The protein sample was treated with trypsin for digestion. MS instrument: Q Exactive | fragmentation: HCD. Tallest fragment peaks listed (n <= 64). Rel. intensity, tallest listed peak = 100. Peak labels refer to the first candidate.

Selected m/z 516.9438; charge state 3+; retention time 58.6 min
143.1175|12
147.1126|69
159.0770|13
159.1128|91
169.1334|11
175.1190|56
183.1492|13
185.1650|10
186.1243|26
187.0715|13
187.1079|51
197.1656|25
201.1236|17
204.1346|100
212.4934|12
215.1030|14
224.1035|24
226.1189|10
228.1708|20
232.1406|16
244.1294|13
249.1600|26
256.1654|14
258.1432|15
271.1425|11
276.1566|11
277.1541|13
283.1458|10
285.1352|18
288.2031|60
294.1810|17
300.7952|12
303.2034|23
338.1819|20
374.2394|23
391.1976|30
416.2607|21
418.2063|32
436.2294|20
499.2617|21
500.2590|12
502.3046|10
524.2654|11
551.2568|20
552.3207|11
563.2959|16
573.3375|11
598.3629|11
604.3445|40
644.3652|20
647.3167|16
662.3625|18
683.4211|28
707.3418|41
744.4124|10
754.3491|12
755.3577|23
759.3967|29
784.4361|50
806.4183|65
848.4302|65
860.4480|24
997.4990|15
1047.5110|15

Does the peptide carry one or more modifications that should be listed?
Negative.

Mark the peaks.
204.1346 is y2+; 147.1126 is y1+; 187.1079 is y2-NH3+; 759.3967 is y8+; 186.1243 is y2-H2O+; 860.4480 is y9+; 374.2394 is y4+; 303.2034 is y3+; 499.2617 is y10++; 644.3652 is y7+; 997.4990 is y10+; 1047.5110 is b9+; 552.3207 is b4+; 271.1425 is int. AAQ; 524.2654 is b9++; 573.3375 is y6+; 502.3046 is y5+

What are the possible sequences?
1. KLYFHTDAAQAVGK (prob. 0.99)

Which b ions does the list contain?
b4 and b9.

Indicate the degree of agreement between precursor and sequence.
The calculated m/z equals 516.9438; accordingly, the error equals 0.0 ppm.

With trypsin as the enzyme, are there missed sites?
1, namely after K1.

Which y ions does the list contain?
y1, y2, y3, y4, y5, y6, y7, y8, y9 and y10.